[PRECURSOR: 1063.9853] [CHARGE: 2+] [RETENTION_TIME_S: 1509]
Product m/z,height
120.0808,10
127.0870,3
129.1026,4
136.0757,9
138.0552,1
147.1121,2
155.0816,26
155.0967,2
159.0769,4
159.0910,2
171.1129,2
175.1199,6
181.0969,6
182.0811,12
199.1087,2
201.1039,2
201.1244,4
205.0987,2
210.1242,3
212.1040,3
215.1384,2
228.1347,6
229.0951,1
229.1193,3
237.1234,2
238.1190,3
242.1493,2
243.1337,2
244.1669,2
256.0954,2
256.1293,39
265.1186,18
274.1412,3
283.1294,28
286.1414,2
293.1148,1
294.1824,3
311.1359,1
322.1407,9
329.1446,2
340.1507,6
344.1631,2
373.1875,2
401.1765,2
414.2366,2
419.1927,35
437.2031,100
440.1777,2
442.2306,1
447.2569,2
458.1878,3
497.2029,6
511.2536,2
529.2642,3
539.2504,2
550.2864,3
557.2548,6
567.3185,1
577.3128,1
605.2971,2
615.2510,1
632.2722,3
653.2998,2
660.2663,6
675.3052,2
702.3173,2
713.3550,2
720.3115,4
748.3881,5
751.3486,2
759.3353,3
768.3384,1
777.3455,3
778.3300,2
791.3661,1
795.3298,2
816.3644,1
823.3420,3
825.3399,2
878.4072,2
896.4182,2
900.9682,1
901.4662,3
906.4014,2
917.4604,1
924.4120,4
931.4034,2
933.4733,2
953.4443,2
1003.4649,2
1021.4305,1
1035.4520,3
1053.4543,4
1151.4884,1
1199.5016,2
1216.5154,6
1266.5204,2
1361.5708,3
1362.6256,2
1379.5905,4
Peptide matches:
- DLGDGVYGFEYYPTIPGTY (99%)
Chemical formula: C101H135N19O32
Monoisotopic mass: 2125.9521 Da
Precursor error: +1.9 ppm
Matched intensity: 76%
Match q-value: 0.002
Peptide ends: one end was not made by the enzyme
Fragment annotation: 437.2031 [y4] | 256.1293 [int(PGT)] | 419.1927 [y4-H2O] | 283.1294 [y2] | 155.0816 [int(PG)] | 265.1186 [y2-H2O] | 182.0811 [y1] | 120.0808 [imm(F)] | 136.0757 [imm(Y)] | 322.1407 [y3-H2O] | 181.0969 [int(PT-H2O)] | 340.1507 [y3] | 557.2548 [b6] | 1216.5154 [b11] | 497.2029 [int(YGFE)] | 748.3881 [y7] | 201.1244 [a2] | 159.0769 [int(GT)] | 1379.5905 [b12] | 924.4120 [b9] | 1053.4543 [b10] | 550.2864 [y5] | 458.1878 [b5] | 1035.4520 [b10-H2O] | 238.1190 [int(PGT-H2O)] | 777.3455 [b8] | 229.1193 [b2] | 1361.5708 [b12-H2O] | 759.3353 [b8-H2O] | 529.2642 [a6] | 127.0870 [int(PG-CO)] | 171.1129 [int(LG)] | 199.1087 [int(PT)] | 286.1414 [b3] | 440.1777 [b5-H2O] | 906.4014 [b9-H2O] | 539.2504 [b6-H2O] | 205.0987 [int(GF)] | 702.3173 [b7-H2O] | 215.1384 [int(TI)] | 329.1446 [int(GDGV)] | 896.4182 [a9] | 293.1148 [int(EY)] | 567.3185 [int(PTIPGT)]

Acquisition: The sample: strain: H9c2. The proteins were cleaved with trypsin. How were the ions fragmented? By HCD.